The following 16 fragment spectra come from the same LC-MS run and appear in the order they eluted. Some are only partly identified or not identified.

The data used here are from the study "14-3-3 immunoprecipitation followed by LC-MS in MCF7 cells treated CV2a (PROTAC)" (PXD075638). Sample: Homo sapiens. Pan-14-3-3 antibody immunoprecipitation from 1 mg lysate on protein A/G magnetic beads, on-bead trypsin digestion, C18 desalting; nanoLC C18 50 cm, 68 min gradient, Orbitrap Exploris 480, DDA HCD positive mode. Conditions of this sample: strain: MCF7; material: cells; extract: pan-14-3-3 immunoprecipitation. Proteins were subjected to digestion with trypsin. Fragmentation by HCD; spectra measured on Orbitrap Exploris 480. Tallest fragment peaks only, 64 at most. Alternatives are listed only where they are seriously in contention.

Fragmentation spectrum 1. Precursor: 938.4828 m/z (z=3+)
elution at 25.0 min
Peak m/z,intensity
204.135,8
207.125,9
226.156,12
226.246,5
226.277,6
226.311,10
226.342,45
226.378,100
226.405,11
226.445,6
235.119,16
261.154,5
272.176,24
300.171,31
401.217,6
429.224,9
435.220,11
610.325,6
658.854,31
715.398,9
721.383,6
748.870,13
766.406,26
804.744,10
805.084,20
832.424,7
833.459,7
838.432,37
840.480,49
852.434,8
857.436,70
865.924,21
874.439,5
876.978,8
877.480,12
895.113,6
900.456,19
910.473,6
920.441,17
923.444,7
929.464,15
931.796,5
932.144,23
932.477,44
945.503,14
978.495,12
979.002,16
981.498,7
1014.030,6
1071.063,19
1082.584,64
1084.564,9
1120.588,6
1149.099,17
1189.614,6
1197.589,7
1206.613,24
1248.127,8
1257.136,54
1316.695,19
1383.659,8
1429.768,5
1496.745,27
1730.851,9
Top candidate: LWTN[Deamidated]GVGGHHSHVLPHPKPPVESSGGK at M+1
Reliability: probable
Peak assignments: {"y2": 204.135, "y3": 261.154, "y5": 435.220, "y9": 857.436, "y9++": 429.224, "y11": 1082.584, "y12++": 610.325, "y13": 1316.695, "y13++": 658.854, "y14": 1429.768, "y14++": 715.398, "y16++": 833.459, "y17++": 876.978, "y18++": 945.503, "y19++": 1014.030, "y21++": 1071.063, "y22++": 1120.588, "y23++": 1149.099, "y24++": 1206.613, "y24+++": 804.744, "y25++": 1257.136, "y25+++": 838.432, "y26+++": 900.456, "b2": 300.171, "b3": 401.217, "b9": 923.444, "b13": 1383.659, "b14": 1496.745, "b14++": 748.870, "b16": 1730.851, "b16++": 865.924, "b18++": 978.495, "b22++": 1189.614, "y24-H2O++": 1197.589, "y25-H2O++": 1248.127, "a2": 272.176, "prec-H2O+++": 932.144, "prec-NH3+++": 932.477, "int. PH-CO": 207.125, "int. PK": 226.156, "int. PH": 235.119, "y24+++ isotope": 805.084, "y17++ isotope": 877.480, "b18++ isotope": 979.002}

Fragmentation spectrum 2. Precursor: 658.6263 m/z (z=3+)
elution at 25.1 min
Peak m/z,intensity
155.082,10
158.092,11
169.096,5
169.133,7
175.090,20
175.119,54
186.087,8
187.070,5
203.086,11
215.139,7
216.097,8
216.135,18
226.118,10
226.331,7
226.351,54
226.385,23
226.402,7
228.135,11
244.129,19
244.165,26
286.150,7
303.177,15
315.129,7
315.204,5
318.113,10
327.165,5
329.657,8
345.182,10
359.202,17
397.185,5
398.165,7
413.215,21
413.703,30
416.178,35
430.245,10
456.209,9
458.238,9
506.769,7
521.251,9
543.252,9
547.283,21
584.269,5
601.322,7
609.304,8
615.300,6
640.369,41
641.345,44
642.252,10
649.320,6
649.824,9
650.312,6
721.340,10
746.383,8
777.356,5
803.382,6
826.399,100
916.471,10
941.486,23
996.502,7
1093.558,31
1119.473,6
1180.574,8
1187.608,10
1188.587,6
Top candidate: MADSQC[Carbamidomethyl]TSPGIPAHMQSR
Reliability: secure
Peak assignments: {"y1": 175.119, "y4": 521.251, "y5++": 329.657, "y7": 826.399, "y7++": 413.703, "y9": 996.502, "y10": 1093.558, "y10++": 547.283, "y13++": 721.340, "b2": 203.086, "b3": 318.113, "y1-NH3": 158.092, "a2": 175.090}

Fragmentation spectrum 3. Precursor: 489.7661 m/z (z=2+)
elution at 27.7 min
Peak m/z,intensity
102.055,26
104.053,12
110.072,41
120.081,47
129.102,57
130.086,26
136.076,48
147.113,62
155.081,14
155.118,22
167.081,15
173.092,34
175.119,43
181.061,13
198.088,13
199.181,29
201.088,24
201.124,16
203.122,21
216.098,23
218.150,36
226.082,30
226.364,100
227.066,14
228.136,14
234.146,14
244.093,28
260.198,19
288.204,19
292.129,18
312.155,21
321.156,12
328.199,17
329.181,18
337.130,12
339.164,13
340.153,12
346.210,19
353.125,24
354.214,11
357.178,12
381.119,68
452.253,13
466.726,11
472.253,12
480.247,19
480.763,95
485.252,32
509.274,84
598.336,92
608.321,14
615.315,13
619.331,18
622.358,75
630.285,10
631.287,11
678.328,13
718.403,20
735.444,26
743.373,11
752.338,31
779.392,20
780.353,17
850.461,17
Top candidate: QDILYQAK
Reliability: secure
Peak assignments: {"y1": 147.113, "y2": 218.150, "y3": 346.210, "y4": 509.274, "y5": 622.358, "y6": 735.444, "y7": 850.461, "b2": 244.093, "b3": 357.178, "y1-H2O": 129.102, "y1-NH3": 130.086, "y2-NH3": 201.124, "y3-H2O": 328.199, "b2-H2O": 226.082, "b2-NH3": 227.066, "b3-H2O": 339.164, "b3-NH3": 340.153, "b4-H2O": 452.253, "b5-H2O": 615.315, "b6-H2O": 743.373, "a2": 216.098, "a3": 329.181, "prec-H2O++": 480.763, "int. YQ": 292.129, "immonium Y": 136.076}

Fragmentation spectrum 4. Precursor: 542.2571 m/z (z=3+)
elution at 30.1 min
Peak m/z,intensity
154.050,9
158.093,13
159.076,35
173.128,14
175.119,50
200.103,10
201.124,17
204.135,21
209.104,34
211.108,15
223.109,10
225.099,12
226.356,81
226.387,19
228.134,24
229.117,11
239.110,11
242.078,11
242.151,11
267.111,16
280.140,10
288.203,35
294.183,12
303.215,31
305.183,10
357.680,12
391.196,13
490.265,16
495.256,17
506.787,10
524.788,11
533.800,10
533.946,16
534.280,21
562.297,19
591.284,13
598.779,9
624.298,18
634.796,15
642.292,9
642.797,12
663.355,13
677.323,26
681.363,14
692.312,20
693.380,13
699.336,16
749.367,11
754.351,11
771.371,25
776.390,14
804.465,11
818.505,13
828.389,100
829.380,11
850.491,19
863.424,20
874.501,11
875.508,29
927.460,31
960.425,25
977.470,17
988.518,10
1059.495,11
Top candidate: GALDSGFNSVDSGDKR
Reliability: secure
Peak assignments: {"y1": 175.119, "y2": 303.215, "y5": 562.297, "y6": 677.323, "y7": 776.390, "y8": 863.424, "y9": 977.470, "y11++": 591.284, "y12++": 634.796, "y13++": 692.312, "b3": 242.151, "y1-NH3": 158.093}

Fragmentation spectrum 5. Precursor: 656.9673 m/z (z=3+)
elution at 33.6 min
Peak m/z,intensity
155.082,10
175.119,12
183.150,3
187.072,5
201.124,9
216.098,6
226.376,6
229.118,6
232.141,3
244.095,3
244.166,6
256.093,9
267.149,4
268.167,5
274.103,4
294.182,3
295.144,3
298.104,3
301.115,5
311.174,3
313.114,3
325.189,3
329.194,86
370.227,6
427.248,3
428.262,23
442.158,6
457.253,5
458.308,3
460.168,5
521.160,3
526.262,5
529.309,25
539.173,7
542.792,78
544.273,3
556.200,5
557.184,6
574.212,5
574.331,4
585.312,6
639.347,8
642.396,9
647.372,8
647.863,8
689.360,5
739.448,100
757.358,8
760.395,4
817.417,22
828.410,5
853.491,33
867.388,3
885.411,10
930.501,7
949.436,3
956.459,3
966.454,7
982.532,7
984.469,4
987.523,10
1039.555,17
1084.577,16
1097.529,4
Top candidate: FFEAAAGSGSSAGAGDGAGPQR at M+1
Reliability: probable
Peak assignments: {"y1": 175.119, "y4": 457.253, "y6": 585.312, "y8": 757.358, "y10": 885.411, "y11": 956.459, "b2": 295.144, "a2": 267.149}

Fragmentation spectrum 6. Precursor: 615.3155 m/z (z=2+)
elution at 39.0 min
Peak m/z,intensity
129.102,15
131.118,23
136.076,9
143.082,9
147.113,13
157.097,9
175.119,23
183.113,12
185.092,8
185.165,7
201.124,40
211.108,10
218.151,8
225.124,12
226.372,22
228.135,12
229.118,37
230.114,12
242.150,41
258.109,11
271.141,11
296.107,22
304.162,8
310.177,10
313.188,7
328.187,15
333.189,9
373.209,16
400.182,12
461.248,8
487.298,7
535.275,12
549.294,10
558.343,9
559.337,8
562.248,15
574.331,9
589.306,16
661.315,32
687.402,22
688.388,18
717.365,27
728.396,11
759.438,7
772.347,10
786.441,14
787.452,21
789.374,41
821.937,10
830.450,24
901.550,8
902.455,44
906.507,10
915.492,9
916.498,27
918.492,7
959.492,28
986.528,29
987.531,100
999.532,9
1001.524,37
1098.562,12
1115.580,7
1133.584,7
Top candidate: [Carbamyl]-VQELQQQSAR
Reliability: probable
Peak assignments: {"y1": 175.119, "y3": 333.189, "y4": 461.248, "y5": 589.306, "y6": 717.365, "y7": 830.450, "y8": 959.492, "b1": 143.082, "b2": 271.141, "b3": 400.182, "y9-H2O++": 535.275}

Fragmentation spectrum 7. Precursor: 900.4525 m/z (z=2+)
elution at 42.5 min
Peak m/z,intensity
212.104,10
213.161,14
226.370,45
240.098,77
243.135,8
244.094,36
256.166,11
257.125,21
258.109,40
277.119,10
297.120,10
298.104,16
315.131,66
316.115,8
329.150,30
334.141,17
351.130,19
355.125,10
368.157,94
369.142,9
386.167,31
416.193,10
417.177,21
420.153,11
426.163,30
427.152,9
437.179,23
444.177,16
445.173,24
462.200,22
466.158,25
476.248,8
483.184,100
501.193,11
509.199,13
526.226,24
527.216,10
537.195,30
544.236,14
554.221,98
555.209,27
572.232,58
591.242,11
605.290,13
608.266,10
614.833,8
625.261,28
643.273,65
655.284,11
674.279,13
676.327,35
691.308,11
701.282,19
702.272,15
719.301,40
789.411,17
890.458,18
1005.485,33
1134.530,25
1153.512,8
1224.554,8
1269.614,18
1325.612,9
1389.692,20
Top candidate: no peptide assigned

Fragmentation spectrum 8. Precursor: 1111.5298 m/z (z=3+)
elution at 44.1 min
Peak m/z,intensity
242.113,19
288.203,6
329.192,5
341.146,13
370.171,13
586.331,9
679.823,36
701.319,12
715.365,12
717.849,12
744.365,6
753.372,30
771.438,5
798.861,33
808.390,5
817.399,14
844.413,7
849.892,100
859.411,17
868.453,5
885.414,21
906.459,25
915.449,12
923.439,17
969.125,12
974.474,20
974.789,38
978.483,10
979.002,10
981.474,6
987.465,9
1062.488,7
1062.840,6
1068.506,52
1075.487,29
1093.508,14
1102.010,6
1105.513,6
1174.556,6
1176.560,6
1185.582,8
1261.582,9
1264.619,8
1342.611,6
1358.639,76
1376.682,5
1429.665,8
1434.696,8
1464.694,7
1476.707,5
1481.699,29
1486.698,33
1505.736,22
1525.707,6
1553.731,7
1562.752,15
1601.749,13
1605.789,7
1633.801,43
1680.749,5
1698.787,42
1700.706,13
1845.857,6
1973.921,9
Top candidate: GAPGSPTQERPAGGLGEAPN[Deamidated]GAPSVC[Carbamidomethyl]AEEGSLGPR at M+1
Reliability: probable
Peak assignments: {"y3": 329.192, "y6": 586.331, "y7": 715.365, "y8": 844.413, "y9": 915.449, "y10": 1075.487, "y11": 1174.556, "y12": 1261.582, "y13": 1358.639, "y13++": 679.823, "y14": 1429.665, "y15": 1486.698, "y16": 1601.749, "y17": 1698.787, "y17++": 849.892, "y18++": 885.414, "y30++": 1481.699, "y32++": 1553.731, "y33+++": 1068.506, "b5": 370.171, "b10": 981.474, "b15": 1376.682, "b17": 1562.752, "b18": 1633.801, "b18++": 817.399, "b20": 1845.857, "b20++": 923.439, "b22": 1973.921, "b22++": 987.465, "y17-H2O": 1680.749, "b18-H2O++": 808.390, "a18": 1605.789, "prec-NH3+++": 1105.513, "int. PGS": 242.113, "int. APN[Deamidated]G": 341.146}

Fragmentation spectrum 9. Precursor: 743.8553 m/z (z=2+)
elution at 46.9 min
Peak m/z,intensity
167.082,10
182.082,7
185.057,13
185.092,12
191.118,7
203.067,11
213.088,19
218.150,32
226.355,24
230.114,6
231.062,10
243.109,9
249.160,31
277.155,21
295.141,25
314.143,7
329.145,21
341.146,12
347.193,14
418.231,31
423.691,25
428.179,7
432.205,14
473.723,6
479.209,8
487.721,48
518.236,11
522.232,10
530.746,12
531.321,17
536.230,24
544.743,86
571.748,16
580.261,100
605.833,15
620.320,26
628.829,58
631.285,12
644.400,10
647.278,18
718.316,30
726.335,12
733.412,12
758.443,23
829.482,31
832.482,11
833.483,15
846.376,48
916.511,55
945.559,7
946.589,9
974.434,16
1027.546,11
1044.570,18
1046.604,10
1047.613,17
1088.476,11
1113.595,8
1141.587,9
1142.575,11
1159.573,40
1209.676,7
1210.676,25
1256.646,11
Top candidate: DDPS[Formyl]QSANLLAEAK
Reliability: probable
Peak assignments: {"y2": 218.150, "y3": 347.193, "y4": 418.231, "y6": 644.400, "y7": 758.443, "y8": 829.482, "y9": 916.511, "y10": 1044.570, "y12": 1256.646, "y12++": 628.829, "b2": 231.062, "y10-NH3": 1027.546, "y11-H2O": 1141.587, "y11-NH3": 1142.575, "y12-NH3++": 620.320, "a2": 203.067, "int. PS[Formyl]Q": 341.146, "int. PS[Formyl]QS": 428.179}

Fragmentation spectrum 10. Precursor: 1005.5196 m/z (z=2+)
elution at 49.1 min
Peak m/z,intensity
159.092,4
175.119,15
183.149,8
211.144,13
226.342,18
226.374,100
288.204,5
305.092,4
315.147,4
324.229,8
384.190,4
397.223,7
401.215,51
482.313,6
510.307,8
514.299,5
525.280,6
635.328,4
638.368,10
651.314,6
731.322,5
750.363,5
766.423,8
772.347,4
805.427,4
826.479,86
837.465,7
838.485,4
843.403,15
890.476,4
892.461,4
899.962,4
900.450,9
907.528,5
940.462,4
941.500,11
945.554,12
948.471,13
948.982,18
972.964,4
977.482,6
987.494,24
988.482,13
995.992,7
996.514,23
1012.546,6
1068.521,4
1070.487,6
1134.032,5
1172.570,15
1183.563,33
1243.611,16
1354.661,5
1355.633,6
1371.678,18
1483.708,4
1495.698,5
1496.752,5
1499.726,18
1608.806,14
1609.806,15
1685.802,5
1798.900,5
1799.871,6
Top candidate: LPLWQQAC[Carbamidomethyl]ADPSKIPER at M+1
Reliability: secure
Peak assignments: {"y1": 175.119, "y3": 401.215, "y4": 514.299, "y7": 826.479, "y8": 941.500, "y9": 1012.546, "y10": 1172.570, "y11": 1243.611, "y12": 1371.678, "y13": 1499.726, "y13++": 750.363, "y14": 1685.802, "y14++": 843.403, "y15": 1798.900, "y15++": 899.962, "y16++": 948.471, "b2": 211.144, "b3": 324.229, "b4": 510.307, "b5": 638.368, "b6": 766.423, "b7": 837.465, "b9": 1068.521, "b10": 1183.563, "b14": 1608.806, "y3-NH3": 384.190, "y12-NH3": 1354.661, "a2": 183.149, "a4": 482.313, "prec-H2O++": 995.992, "prec-NH3++": 996.514, "int. WQ": 315.147, "int. PLW": 397.223, "int. PLWQ": 525.280, "immonium W": 159.092, "b14 isotope": 1609.806}

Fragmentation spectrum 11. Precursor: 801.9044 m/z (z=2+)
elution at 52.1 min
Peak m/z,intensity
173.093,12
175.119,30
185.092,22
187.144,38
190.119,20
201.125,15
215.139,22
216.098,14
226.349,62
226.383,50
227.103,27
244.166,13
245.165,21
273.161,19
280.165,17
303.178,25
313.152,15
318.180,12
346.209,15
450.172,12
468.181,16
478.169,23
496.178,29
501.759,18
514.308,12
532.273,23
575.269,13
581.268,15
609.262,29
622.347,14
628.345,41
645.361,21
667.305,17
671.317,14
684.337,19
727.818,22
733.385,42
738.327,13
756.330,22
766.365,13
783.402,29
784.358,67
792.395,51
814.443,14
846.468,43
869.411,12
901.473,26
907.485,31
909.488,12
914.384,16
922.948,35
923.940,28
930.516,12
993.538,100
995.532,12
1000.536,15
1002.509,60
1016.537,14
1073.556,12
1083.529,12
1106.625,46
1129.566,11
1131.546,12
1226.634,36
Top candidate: ENDHLFLSLTEQR at M+1
Reliability: secure
Peak assignments: {"y1": 175.119, "y2": 303.178, "y6": 733.385, "y7": 846.468, "y8": 993.538, "y9": 1106.625, "y10++": 622.347, "b4": 496.178, "b5": 609.262, "b6": 756.330, "b7": 869.411, "y5-H2O": 628.345, "b4-H2O": 478.169, "b6-H2O": 738.327, "a2": 216.098, "a4": 468.181, "a5": 581.268, "prec-H2O++": 792.395}

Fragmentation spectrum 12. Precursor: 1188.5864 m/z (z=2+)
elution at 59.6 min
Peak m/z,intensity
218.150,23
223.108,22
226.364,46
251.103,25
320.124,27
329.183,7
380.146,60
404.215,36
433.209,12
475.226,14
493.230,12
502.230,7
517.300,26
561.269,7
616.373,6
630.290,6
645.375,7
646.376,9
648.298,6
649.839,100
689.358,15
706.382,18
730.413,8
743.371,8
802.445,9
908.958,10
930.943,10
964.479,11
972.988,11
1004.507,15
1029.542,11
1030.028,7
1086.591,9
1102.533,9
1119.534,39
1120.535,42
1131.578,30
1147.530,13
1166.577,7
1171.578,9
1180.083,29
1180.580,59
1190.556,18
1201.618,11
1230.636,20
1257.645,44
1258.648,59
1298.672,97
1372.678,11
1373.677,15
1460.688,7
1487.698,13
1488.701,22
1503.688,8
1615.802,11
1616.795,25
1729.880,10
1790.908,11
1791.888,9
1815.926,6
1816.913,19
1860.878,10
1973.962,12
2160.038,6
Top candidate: NGFIQSLKDDPSQS[Formyl]TNVLGEAK
Reliability: uncertain
Runners-up: NGFIQSLKDDPS[Formyl]QSTNVLGEAK (outside chance); NGFIQSLKDDPSQST[Formyl]NVLGEAK (outside chance)
Peak assignments under the best match: {"y2": 218.150, "y4": 404.215, "y5": 517.300, "y6": 616.373, "y7": 730.413, "y12": 1258.648, "y13": 1373.677, "y14": 1488.701, "y15": 1616.795, "y16": 1729.880, "y17": 1816.913, "y17++": 908.958, "y18++": 972.988, "y19++": 1029.542, "y21++": 1131.578, "y3-H2O": 329.183, "y18-NH3++": 964.479, "b6-NH3": 630.290, "b7-NH3": 743.371, "prec-NH3++": 1180.083, "prec-NH3++ isotope": 1180.580}

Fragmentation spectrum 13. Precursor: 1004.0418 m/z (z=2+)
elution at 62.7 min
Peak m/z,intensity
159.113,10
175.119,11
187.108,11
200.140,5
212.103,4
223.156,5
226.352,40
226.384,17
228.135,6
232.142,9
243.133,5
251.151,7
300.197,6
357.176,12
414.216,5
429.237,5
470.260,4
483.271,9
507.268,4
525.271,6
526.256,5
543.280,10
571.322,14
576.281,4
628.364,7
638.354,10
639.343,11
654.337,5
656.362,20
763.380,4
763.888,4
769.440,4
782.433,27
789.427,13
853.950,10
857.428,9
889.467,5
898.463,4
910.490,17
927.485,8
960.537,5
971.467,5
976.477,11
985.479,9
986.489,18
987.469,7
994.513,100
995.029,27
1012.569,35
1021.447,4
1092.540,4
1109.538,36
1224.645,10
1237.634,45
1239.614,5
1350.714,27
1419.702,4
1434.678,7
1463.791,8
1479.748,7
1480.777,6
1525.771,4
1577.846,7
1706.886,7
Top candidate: SVLENLIKDPDKFQFGR at M+1
Reliability: secure
Peak assignments: {"y1": 175.119, "y2": 232.142, "y4": 507.268, "y5": 654.337, "y6": 782.433, "y8": 994.513, "y9": 1109.538, "y10": 1237.634, "y11": 1350.714, "y12": 1463.791, "y13": 1577.846, "y13++": 789.427, "y14": 1706.886, "y14++": 853.950, "y15++": 910.490, "b2": 187.108, "b4": 429.237, "b5": 543.280, "b6": 656.362, "b7": 769.440, "b9": 1012.569, "b11": 1224.645, "b5-H2O": 525.271, "b5-NH3": 526.256, "b6-H2O": 638.354, "a2": 159.113, "a6": 628.364, "prec-NH3++": 995.029, "int. NL-CO": 200.140, "int. NL": 228.135, "int. LE": 243.133, "int. LEN": 357.176, "int. LENL": 470.260, "int. PDKFQF": 763.380}

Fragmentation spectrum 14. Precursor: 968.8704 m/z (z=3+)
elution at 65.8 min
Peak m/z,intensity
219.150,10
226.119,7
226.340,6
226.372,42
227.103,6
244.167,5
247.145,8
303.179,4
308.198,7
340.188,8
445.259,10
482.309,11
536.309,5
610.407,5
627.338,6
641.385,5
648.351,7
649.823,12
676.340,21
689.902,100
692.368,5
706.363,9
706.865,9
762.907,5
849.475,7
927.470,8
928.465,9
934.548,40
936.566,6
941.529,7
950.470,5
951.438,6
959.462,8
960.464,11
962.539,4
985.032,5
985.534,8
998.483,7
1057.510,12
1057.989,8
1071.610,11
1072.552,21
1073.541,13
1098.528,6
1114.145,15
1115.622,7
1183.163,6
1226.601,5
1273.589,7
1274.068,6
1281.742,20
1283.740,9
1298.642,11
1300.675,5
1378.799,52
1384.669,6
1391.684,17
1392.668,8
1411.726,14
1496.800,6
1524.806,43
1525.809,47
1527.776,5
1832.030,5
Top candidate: GPALAEHPGELPELLPPIHPGLLHLER at M+2
Reliability: probable
Peak assignments: {"y8": 934.548, "y9": 1071.610, "y9++": 536.309, "y11": 1281.742, "y11++": 641.385, "y12": 1378.799, "y12++": 689.902, "y20++": 1114.145, "b3": 226.119, "b7": 676.340, "b10": 959.462, "b11": 1072.552, "b13": 1298.642, "b13++": 649.823, "b14": 1411.726, "b14++": 706.363, "b15": 1524.806, "b15++": 762.907, "b19++": 985.032, "a7": 648.351, "prec-NH3+++": 962.539, "int. PE": 227.103, "int. LPP": 308.198, "int. ELP": 340.188, "int. PPIH": 445.259, "b14++ isotope": 706.865, "b10 isotope": 960.464, "b19++ isotope": 985.534, "b15 isotope": 1525.809}

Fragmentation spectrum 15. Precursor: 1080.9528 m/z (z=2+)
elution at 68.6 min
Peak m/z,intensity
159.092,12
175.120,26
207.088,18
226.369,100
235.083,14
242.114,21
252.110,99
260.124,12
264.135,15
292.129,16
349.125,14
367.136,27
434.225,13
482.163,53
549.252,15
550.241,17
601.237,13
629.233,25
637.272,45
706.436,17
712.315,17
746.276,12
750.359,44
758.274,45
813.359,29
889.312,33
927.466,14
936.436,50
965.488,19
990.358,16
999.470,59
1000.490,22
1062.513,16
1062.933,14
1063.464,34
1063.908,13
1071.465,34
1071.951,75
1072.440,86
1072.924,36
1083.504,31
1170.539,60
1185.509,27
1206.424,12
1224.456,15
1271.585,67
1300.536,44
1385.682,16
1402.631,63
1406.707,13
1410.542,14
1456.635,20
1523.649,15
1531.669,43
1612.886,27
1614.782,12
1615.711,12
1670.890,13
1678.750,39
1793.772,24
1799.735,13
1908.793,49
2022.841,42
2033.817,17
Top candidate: HNDDFEMTSFWLSNTC[Carbamidomethyl]R at M+1
Reliability: secure
Peak assignments: {"y1": 175.120, "y4": 550.241, "y5": 637.272, "y6": 750.359, "y7": 936.436, "y8": 1083.504, "y9": 1170.539, "y10": 1271.585, "y11": 1402.631, "y12": 1531.669, "y13": 1678.750, "y14": 1793.772, "y15": 1908.793, "y16": 2022.841, "b2": 252.110, "b3": 367.136, "b4": 482.163, "b5": 629.233, "b6": 758.274, "b7": 889.312, "b8": 990.358, "b10": 1224.456, "b11": 1410.542, "b2-NH3": 235.083, "b3-H2O": 349.125, "a5": 601.237, "immonium W": 159.092}

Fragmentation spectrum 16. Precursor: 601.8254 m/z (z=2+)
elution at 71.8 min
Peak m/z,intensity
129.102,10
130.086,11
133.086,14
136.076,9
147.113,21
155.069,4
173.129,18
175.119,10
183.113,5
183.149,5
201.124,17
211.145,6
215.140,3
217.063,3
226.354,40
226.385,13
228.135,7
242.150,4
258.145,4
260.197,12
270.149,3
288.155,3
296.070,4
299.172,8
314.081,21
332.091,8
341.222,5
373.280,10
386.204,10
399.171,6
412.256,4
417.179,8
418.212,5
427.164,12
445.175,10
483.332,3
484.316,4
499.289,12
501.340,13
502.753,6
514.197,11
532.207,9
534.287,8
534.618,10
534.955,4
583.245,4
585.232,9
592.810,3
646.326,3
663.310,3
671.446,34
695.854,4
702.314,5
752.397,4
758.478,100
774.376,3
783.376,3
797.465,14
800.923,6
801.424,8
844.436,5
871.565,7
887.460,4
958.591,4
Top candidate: C[Pyro-carbamidomethyl]TSLSAVQIIK
Reliability: favoured
Peak assignments: {"y1": 147.113, "y2": 260.197, "y3": 373.280, "y4": 501.340, "y6": 671.446, "y7": 758.478, "y8": 871.565, "y9": 958.591, "b3": 332.091, "b4": 445.175, "b5": 532.207, "b7": 702.314, "y1-H2O": 129.102, "y1-NH3": 130.086, "y4-H2O": 483.332, "y4-NH3": 484.316, "b3-H2O": 314.081, "b4-H2O": 427.164, "b5-H2O": 514.197, "b6-H2O": 585.232, "a2": 217.063, "a4": 417.179, "int. SL-CO": 173.129, "int. SL-H2O": 183.113, "int. SL": 201.124, "int. VQ": 228.135, "int. QI": 242.150, "int. SAV": 258.145, "int. SLS": 288.155, "int. AVQ": 299.172, "int. SAVQ": 386.204, "int. AVQI": 412.256}